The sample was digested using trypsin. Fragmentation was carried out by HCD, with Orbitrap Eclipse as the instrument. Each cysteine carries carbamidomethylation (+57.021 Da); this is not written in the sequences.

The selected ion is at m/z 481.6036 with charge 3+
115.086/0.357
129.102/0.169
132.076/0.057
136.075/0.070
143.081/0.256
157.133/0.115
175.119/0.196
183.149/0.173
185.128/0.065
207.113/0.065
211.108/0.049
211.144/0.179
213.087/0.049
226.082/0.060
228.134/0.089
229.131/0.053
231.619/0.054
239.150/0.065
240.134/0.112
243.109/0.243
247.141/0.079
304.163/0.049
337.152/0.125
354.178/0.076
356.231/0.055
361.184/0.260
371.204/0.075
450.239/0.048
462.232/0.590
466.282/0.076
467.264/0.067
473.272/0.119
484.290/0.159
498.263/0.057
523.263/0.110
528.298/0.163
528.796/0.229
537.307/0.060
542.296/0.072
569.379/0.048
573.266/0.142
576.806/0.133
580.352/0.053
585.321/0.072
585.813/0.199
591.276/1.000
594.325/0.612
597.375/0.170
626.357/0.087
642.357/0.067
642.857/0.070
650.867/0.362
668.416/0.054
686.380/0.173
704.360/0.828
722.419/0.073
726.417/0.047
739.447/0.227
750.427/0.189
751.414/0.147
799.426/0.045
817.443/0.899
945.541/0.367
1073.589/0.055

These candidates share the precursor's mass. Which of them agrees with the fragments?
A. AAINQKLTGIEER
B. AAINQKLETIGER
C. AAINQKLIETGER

Answer: C

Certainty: 0.99
Peaks accounted for: 591.28 is y5, 817.44 is y7, 704.36 is y6, 594.33 is y10^2, 462.23 is y4, 945.54 is y8, 650.87 is y11^2, 115.09 is a2, 361.18 is y3, 143.08 is b2, 243.11 is internal NQ, 528.80 is y9-NH3^2, 739.45 is b7, 585.81 is y10-NH3^2, 175.12 is y1, 686.38 is y12^2, 528.30 is y9-H2O^2, 484.29 is internal INQK, 573.27 is y5-H2O, 473.27 is y8^2, 157.13 is internal AI-CO, 228.13 is internal IN, 626.36 is b6, 371.20 is internal NQK, 722.42 is b7-NH3, 585.32 is y10-H2O^2, 642.86 is y11-NH3^2 iso1, 642.36 is y11-NH3^2, 185.13 is internal AI, 537.31 is y9^2, 498.26 is b5, 1073.59 is y9, 231.62 is y4^2, 304.16 is y2, 799.43 is y7-H2O